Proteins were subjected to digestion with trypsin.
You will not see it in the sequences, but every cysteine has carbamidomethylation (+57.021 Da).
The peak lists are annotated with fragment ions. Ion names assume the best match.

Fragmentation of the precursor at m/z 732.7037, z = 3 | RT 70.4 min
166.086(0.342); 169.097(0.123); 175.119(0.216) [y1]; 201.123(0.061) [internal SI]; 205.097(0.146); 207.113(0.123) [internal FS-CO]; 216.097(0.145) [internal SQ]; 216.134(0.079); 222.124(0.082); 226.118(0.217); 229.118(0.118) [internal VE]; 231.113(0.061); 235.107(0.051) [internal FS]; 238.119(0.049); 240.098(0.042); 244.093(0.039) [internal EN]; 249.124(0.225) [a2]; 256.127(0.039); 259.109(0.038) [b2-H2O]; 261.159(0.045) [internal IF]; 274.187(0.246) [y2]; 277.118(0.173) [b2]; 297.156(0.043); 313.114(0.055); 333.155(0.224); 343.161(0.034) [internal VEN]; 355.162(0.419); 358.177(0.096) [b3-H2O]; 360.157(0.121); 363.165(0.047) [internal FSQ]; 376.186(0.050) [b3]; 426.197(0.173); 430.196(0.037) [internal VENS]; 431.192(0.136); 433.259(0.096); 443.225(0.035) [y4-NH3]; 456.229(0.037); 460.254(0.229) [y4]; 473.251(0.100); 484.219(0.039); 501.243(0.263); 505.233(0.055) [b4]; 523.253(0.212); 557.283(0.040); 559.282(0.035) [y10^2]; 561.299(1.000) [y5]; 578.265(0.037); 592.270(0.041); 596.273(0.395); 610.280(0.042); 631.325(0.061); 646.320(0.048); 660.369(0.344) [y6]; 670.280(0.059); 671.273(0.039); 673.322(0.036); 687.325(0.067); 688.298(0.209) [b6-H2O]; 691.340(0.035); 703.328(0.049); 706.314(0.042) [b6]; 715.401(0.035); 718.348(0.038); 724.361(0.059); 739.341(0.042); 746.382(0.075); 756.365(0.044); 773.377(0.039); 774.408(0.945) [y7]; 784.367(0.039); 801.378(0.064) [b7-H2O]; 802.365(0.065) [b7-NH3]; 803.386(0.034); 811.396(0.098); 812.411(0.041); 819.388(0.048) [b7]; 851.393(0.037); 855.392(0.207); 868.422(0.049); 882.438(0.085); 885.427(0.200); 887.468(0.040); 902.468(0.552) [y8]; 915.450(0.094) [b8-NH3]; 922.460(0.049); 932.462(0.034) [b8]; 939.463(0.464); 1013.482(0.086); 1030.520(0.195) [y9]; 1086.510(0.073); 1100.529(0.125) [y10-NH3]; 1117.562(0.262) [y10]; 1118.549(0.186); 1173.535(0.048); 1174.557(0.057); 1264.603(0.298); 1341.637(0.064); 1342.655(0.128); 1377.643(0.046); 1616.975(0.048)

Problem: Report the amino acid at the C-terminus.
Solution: Arginine, i.e. R.

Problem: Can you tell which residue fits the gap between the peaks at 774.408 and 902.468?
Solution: Here the gap is 128.060, a match for glutamine (Q) with its residue mass of 128.059.

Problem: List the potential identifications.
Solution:
- EFVENSIIFSQQNVTGEVR, probability 0.99

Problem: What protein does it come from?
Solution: Argininosuccinate synthase (SMACR_05724, A0A8S9A3T6), residues 336 to 354.

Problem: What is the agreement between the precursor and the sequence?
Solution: Calculated m/z 732.7026 implies an error of +1.6 ppm.

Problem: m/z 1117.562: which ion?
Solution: The ion observed at m/z 1117.562 is y10. It represents the last 10 residues (SQQNVTGEVR), charge 1+.